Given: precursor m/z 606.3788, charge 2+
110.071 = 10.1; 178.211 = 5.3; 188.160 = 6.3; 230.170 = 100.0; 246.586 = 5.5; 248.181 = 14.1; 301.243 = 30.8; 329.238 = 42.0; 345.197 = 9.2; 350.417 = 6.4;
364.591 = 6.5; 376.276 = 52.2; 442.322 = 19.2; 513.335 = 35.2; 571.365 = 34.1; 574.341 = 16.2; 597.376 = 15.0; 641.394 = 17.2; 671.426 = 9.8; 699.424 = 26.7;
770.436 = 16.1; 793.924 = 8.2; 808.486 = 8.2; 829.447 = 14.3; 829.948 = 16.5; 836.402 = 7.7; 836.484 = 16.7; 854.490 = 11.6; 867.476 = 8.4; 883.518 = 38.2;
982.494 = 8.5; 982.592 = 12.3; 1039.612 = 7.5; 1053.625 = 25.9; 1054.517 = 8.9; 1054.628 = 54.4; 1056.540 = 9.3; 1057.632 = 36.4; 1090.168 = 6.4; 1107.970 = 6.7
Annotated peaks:
- y_1, 376.276
- y_2, 513.335
- y_6, 883.518
- b_1, 329.238
- b_5, 699.424
- b_6, 836.484
- a_1, 301.243
- a_5, 671.426
- a_6, 808.486
- p-18^2, 597.376
- imm. H, 110.071
- cleaved tag, 230.170
Proposed peptides: {"[+229.1629]-VSPSVHK[+229.1629]": "75%"}

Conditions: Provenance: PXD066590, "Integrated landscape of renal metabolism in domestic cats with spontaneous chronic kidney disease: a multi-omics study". The sample was obtained from Felis catus. The sample: material: kidney medulla. Protease: trypsin. Instrument: Orbitrap Fusion Lumos.